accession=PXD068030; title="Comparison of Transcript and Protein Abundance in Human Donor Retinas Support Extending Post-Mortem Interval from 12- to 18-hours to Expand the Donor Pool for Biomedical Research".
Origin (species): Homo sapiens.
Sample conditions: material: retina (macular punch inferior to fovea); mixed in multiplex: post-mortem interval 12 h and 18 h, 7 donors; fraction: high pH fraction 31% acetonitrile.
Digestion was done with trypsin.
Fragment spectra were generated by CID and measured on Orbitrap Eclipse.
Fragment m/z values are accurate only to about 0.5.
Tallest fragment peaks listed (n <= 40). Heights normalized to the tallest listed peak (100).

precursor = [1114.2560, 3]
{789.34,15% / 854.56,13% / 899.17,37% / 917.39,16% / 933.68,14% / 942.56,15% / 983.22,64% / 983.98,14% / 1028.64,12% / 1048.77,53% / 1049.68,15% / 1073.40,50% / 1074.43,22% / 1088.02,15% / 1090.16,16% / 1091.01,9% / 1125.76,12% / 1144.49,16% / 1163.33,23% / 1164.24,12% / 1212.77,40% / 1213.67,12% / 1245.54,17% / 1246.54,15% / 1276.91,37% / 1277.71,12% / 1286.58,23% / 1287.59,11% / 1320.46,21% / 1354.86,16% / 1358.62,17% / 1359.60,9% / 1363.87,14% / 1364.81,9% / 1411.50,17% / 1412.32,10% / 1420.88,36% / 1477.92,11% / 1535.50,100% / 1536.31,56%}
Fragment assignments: 789.34 y7, 899.17 b14^2, 917.39 y8, 933.68 b15-H2O^2, 942.56 b15^2, 983.22 b16-H2O^2, 1048.77 b17^2, 1073.40 y10, 1074.43 y10 iso1, 1090.16 b18-H2O^2, 1125.76 b19-H2O^2, 1144.49 y11, 1163.33 b20^2, 1212.77 b21^2, 1245.54 y12, 1246.54 y12 iso1, 1276.91 b22^2, 1286.58 b9, 1287.59 b9 iso1, 1320.46 b23^2, 1354.86 b24-H2O^2, 1358.62 y13, 1359.60 y13 iso1, 1363.87 b24^2, 1477.92 b26^2, 1535.50 b27^2
ID: (tmtpro)-SHEILSISDPQTLASVLTAGVQSSLN(deam)DPR
Reliability: 85%
Mods: a TMTpro tag on the N-terminus and deamidation on N26 | Formula: C137[13C]7H239N37[15N]2O51 | Theoretical neutral mass: 3339.7483 Da | Matched intensity: 74% | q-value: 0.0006 | Protein match: Retinol-binding protein 3 (RBP3, P10745) | Location: 58-86 | Precursor neutral mass: 3339.746 Da